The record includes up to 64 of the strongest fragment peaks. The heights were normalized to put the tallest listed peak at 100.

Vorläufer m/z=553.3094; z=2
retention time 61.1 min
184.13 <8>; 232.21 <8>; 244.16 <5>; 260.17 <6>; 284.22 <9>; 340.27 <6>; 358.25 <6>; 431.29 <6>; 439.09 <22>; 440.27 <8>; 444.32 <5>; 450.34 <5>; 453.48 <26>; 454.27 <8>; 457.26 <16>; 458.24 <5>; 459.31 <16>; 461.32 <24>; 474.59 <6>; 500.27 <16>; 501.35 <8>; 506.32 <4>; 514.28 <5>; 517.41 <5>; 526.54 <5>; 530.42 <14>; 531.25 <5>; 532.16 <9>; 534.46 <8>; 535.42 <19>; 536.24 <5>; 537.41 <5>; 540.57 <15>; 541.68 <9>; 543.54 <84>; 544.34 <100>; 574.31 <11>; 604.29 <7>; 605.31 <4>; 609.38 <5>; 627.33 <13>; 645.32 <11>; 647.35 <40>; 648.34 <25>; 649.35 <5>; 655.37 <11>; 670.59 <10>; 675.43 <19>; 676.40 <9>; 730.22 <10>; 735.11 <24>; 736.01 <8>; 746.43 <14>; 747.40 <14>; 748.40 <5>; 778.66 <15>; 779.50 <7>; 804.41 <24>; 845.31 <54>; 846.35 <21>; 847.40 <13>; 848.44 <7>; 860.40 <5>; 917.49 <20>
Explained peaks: y4 at 461.32 | y5 at 574.31 | y6 at 675.43 | y7 at 804.41 | y8 at 917.49 | y8 2+ at 459.31 | b4 at 431.29 | b5 at 532.16 | b6 at 645.32 | b8 at 845.31 | y2-NH3 at 244.16 | b3-H2O at 284.22 | b5-H2O at 514.28 | b6-H2O at 627.33 | prec-H2O 2+ at 544.34 | y6 M+1 at 676.40 | b8 M+1 at 846.35
Top hit: STIETLSLNK
Estimated probability: 0.99
Formula: C47H84N12O18
Calculated mass: 1104.6027 Da
Matched intensity: 39%
From protein: Beta-hexosaminidase bacterial type N-terminal domain-containing protein (A0A8W8HZ24)
Position in protein: 466-475
Organism: Magallana gigas
Order taken from the database: S1-T2, S7-L8, N9-K10

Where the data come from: Biological source: Magallana gigas. Recorded for this sample: material: gill mitochondria; extract: phosphoprotein-enriched mitochondrial proteins. Cleavage enzyme: trypsin. Fragmentation by CID. Fragment masses are of low resolution, good to about 0.5 m/z.